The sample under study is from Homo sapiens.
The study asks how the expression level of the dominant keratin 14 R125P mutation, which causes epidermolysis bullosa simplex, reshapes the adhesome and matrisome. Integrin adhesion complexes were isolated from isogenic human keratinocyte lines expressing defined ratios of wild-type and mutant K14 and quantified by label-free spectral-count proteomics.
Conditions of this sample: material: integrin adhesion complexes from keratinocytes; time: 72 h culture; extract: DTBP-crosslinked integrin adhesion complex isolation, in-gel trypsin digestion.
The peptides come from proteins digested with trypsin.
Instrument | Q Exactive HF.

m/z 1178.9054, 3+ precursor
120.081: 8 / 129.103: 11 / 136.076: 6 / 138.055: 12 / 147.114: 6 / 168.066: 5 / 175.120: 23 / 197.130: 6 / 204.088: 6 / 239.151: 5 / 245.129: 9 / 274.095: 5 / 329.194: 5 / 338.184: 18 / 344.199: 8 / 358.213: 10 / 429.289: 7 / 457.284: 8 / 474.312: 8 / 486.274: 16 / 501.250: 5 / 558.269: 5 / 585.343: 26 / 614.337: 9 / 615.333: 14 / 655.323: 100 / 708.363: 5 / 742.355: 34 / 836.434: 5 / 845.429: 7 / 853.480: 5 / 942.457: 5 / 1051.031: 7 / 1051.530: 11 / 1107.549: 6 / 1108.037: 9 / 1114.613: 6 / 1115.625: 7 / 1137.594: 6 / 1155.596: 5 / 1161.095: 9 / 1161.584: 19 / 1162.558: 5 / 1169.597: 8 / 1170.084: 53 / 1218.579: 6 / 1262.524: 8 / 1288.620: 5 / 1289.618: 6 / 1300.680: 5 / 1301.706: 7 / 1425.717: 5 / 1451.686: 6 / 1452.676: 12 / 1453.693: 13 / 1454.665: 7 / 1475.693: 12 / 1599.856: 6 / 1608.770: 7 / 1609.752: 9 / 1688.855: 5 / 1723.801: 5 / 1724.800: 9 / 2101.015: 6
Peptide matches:
- VPFLQPPGQSQLQASYVEFRPSQGC(+47.98)SPGYYR (speculative)
Peak labels: {"y5": 655.323, "y6": 742.355, "b5": 585.343, "y1": 175.120, "y2": 338.184, "internal-PFLQ": 486.274, "y26++": 1475.693, "internal-PFL": 358.213, "internal-PF": 245.129, "imm F": 120.081, "b3": 344.199, "b4": 457.284, "y11": 1262.524, "a4": 429.289, "imm Y": 136.076, "b2": 197.130, "y4": 558.269, "y3": 501.250}